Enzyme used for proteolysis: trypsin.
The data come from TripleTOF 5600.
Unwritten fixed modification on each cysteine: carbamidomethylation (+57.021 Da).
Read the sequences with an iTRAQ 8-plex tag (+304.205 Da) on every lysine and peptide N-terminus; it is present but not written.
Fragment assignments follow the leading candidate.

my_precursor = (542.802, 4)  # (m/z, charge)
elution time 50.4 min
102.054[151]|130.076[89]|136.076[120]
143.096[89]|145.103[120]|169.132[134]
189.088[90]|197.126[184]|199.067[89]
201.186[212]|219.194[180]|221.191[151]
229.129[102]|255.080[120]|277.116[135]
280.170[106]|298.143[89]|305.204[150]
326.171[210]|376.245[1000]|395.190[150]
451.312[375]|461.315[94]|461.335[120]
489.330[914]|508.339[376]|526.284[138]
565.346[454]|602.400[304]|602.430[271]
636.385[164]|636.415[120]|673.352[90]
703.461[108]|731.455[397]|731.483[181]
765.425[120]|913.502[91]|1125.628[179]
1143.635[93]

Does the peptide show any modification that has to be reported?
None.

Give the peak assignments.
y1 +K 451.312
y2 +G 508.339
y3 +G 565.346
y4 +A 636.385
y5 +E 765.425
b1 +A 376.245
b2 +L 489.330
b3 +I 602.430
b4 +E 731.455
b8 1143.635
b8-H2O 1125.628
a2 461.335
a4 703.461
PV-CO internal 169.132
PV internal 197.126
FE internal 277.116
EPV internal 326.171
PVESL internal 526.284
PVESLF internal 673.352
imm E 102.054

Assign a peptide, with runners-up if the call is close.
1. ALIEPVESLFEAGGK	0.99

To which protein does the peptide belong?
Protein ROOT HAIR DEFECTIVE 3 homolog (Ahy_B04g069788, A0A444ZDK8), residues 529 to 543 (not unique: other genes encoding it, 1).